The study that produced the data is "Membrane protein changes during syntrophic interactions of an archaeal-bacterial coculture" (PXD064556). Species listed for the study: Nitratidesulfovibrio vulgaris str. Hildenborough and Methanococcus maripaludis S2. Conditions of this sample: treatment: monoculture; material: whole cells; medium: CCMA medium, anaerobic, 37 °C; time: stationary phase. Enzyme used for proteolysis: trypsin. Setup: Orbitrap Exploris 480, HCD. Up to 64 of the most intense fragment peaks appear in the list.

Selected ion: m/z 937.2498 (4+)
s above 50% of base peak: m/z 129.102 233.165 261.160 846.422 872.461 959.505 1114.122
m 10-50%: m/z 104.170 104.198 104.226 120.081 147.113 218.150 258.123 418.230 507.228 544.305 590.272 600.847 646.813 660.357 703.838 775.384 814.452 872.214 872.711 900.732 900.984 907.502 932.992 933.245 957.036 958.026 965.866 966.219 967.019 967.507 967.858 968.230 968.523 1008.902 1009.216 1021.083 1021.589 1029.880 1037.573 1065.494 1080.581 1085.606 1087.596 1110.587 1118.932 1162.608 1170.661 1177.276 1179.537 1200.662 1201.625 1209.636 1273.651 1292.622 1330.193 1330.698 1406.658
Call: FLMDESKDVNINIGEKVSVLNAEIKLADIEAEAK
P(correct): 99%
Not ruled out: none close
Modifications: none
Monoisotopic mass: 3744.9496 Da
Error: +5.5 ppm
Bonds covered: 24 of 33
Protein: S-layer protein (slp, Q6M088)
Neutral mass: 3744.970 Da
Ion assignments:
y1 147.113
y2 218.150
y4 418.230
y6 660.357
y7 775.384
y8 846.422
y9 959.505
y10 1087.596
y10^2+ 544.305
y11^2+ 600.847
y15^2+ 814.452
y17^2+ 907.502
y18^2+ 957.036
y19^2+ 1021.083
y20^2+ 1085.606
y21^2+ 1114.122
y22^2+ 1170.661
y27^3+ 965.866
y29^3+ 1037.573
y30^3+ 1080.581
y31^3+ 1118.932
y32^3+ 1162.608
y32^4+ 872.214
b2 261.160
b4 507.228
b9 1065.494
b10 1179.537
b10^2+ 590.272
b11 1292.622
b11^2+ 646.813
b12 1406.658
b12^2+ 703.838
b23^2+ 1273.651
b24^2+ 1330.193
y1-H2O 129.102
a2 233.165
prec-NH3^4+ 932.992
imm. F 120.081
y32^4+ 13C 872.461
y32^4+ 13C2 872.711
prec-NH3^4+ 13C 933.245
y19^2+ 13C 1021.589
b24^2+ 13C 1330.698